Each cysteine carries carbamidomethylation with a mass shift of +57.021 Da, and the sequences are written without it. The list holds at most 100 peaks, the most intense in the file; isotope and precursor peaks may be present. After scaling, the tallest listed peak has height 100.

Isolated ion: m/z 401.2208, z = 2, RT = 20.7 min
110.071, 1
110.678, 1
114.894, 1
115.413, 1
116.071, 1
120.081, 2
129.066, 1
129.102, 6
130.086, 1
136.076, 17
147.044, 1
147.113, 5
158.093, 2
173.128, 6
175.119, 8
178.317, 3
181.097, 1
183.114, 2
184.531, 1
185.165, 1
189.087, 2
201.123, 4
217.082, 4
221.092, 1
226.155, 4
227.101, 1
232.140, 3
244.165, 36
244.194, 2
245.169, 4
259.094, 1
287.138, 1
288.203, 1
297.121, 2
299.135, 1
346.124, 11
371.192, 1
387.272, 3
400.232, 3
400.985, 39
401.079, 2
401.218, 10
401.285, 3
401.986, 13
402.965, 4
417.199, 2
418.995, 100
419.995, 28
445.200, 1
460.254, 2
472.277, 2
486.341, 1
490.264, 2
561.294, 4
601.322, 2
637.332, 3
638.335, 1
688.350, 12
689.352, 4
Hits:
  LSEEVPK	0.95
Theoretical neutral mass: 800.4280 Da; Precursor mass error: -1.2 ppm; Explained intensity: 28%; Backbone bonds with an ion: 5 of 6; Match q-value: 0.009; Protein match: Syntaxin-71 (SYP71, Q9SF29); Location: 80-86; Organism: Arabidopsis thaliana; Order not fixed by the main ion series: E4-V5
Peak assignments: 129.102 (y1-H2O), 130.086 (y1-NH3), 147.113 (y1), 173.128 (a2), 183.114 (b2-H2O), 201.123 (b2), 226.155 (y2-H2O), 244.165 (y2), 245.169 (y2 iso1), 346.124 (int. SEE), 401.218 (p++), 472.277 (y4), 601.322 (y5), 688.350 (y6), 689.352 (y6 iso1)

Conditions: The sample derives from Arabidopsis thaliana. Anti-FLAG immunoprecipitation; reduction with DTT, acrylamide alkylation, FASP trypsin digestion; nanoLC (EASY-nLC 1200, C18) coupled to Orbitrap Fusion Lumos, HCD data-dependent MS/MS; Proteome Discoverer/Mascot search with lysine ubiquitination. Digestion: trypsin. Mass spectrometer: Orbitrap Fusion Lumos. Fragmentation method: HCD.